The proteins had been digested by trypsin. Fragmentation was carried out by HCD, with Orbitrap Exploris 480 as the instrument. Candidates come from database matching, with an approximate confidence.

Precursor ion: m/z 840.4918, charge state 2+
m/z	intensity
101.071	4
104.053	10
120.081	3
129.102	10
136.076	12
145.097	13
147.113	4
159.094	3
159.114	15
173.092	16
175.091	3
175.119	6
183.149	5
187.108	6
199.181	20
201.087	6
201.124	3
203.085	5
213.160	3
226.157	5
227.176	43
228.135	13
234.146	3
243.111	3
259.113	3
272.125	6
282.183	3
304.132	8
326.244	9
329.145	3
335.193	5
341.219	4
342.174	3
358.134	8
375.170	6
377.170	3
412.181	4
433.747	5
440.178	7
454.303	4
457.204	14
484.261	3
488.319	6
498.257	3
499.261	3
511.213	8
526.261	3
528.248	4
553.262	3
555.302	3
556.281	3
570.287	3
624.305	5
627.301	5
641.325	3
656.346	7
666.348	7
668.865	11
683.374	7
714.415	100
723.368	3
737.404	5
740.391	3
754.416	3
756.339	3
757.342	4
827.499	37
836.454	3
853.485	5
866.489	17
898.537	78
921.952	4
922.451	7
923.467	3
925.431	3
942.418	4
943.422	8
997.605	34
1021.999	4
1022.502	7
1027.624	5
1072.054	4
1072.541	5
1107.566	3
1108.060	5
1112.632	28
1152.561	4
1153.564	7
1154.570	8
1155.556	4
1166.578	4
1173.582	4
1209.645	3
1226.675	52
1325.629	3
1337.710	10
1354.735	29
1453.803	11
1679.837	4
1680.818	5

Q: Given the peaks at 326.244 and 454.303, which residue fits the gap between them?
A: Observed 128.059, residue mass 128.059, matched to glutamine (Q).

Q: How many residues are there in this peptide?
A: 15 residues.

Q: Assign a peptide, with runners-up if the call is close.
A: ILVQNDVALPETLVR
Conf.: almost certain, 99%

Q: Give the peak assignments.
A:
y6: 714.415
y8: 898.537
y11: 1226.675
b2: 227.176
y7: 827.499
y9: 997.605
y12: 1354.735
y10: 1112.632
a2: 199.181
int. VQND: 457.204
int. VQ: 228.135
y12-H2O++: 668.865
y13: 1453.803
y12-NH3: 1337.710
b3: 326.244
int. QND: 358.134
b6-NH3: 666.348
b6: 683.374
y1: 175.119
y4: 488.319
b8: 853.485
b4: 454.303
int. LVQ: 341.219
imm Q: 101.071
int. QN: 243.111
int. NDV: 329.145
b8-NH3: 836.454
int. LV: 213.160
y11-NH3: 1209.645
int. ALP: 282.183

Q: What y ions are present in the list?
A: y1, y4, y6, y7, y8, y9, y10, y11, y12 and y13.

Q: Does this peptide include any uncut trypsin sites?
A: It has none.